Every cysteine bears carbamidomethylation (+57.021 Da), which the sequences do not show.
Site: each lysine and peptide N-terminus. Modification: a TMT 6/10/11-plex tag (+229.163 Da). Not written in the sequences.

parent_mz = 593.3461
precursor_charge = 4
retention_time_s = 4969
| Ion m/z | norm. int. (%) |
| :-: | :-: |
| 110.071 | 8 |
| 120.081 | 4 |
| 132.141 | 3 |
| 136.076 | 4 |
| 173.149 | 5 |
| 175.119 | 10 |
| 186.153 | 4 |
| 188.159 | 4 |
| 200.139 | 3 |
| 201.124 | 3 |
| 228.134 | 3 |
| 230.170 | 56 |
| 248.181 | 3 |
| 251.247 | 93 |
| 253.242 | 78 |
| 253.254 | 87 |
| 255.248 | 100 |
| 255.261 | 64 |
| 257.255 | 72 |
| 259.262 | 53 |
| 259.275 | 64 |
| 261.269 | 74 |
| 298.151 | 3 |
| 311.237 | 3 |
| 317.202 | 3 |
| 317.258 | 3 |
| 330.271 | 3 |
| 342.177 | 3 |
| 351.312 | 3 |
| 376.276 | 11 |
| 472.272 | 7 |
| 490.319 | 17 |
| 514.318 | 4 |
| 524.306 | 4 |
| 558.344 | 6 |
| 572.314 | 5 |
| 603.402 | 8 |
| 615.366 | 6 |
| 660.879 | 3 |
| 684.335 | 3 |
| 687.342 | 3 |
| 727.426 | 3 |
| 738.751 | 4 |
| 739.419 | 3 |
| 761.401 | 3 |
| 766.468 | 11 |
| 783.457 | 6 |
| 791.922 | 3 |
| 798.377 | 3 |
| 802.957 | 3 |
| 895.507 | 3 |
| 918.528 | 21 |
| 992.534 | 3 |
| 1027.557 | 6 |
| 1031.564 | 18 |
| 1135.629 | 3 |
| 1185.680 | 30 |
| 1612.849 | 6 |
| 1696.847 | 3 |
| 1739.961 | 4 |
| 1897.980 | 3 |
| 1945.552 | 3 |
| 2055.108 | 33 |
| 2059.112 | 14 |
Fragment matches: 136.076 [imm. Y] | 230.170 [intact tag] | 317.202 [b1] | 376.276 [y1] | 490.319 [y2] | 603.402 [y3] | 766.468 [y4] | 802.957 [b8 2+] | 895.507 [y5] | 918.528 [b4] | 1185.680 [p 2+]
Candidate: SKEDAEKEYINK 0.90
Mods: only the fixed ones | Chemical formula: C94[13C]16H180N20[15N]4O32 | Calculated monoisotopic mass: 2369.3614 Da | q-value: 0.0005 | Neutral mass: 2369.355 Da | Order not shown by the fragments: K2-D4, A5-K7

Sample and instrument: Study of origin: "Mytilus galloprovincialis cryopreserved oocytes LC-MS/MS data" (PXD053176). The biological source of the sample is Mytilus galloprovincialis. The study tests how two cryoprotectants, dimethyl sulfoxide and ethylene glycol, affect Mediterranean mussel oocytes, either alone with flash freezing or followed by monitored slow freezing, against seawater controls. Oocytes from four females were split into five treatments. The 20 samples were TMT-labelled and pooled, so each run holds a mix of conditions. Experimental condition: material: oocytes; multiplexed conditions: seawater control, DMSO 1.5 M, ethylene glycol 1.5 M, each cryoprotectant with flash freezing or monitored slow freezing; fraction: 4. Protease: trypsin. The instrument used was LTQ Orbitrap Elite.